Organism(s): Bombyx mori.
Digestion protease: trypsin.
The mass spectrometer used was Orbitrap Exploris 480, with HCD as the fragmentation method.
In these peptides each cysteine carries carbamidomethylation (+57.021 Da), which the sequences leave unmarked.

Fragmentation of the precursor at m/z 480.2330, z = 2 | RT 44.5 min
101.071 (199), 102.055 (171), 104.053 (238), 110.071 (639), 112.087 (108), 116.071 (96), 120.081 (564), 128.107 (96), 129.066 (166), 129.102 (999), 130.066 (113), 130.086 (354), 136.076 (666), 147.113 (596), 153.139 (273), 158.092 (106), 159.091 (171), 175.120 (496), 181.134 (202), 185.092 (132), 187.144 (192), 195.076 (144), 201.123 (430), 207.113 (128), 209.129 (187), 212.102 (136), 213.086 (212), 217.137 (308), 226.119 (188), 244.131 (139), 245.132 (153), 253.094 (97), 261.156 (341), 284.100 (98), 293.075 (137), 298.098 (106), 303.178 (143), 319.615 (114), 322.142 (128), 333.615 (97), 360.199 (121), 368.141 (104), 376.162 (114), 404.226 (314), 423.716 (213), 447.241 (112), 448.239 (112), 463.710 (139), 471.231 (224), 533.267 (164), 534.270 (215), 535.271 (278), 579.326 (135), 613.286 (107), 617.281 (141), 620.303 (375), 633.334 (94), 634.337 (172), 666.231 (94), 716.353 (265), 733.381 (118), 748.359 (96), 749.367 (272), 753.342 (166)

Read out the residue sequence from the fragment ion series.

With m/z 480.2330 and charge 2+, the precursor has a neutral mass of 958.451 Da.

The y-ion series, read from the C-terminus, with a start of 19.018 (water plus a proton):
y1 147.113: +128.095 = K
y2 261.156: +114.043 = N
y3 447.241: +186.085 = W
y4 534.270: +87.029 = S
y5 633.334: +99.064 = V
y6 748.359: +115.025 = D
From the last y ion up to MH+: 211.10 = a mass that would fit N + P

Together the steps give {211.10}DVSWNK, with each open stretch written as its mass.

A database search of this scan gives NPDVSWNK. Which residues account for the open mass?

The gap of 211.10 is NP, calculated 211.096.
The peptide's calculated mass is 958.451 Da.

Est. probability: 0.99
Peak assignments: y1 at 147.113; y2 at 261.156; y3 at 447.241; y4 at 534.270; y5 at 633.334; y6 at 748.359; b2 at 212.102; y1-H2O at 129.102; y1-NH3 at 130.086; y2-NH3 at 244.131; b2-NH3 at 195.076; precursor-H2O(2+) at 471.231; immonium W at 159.091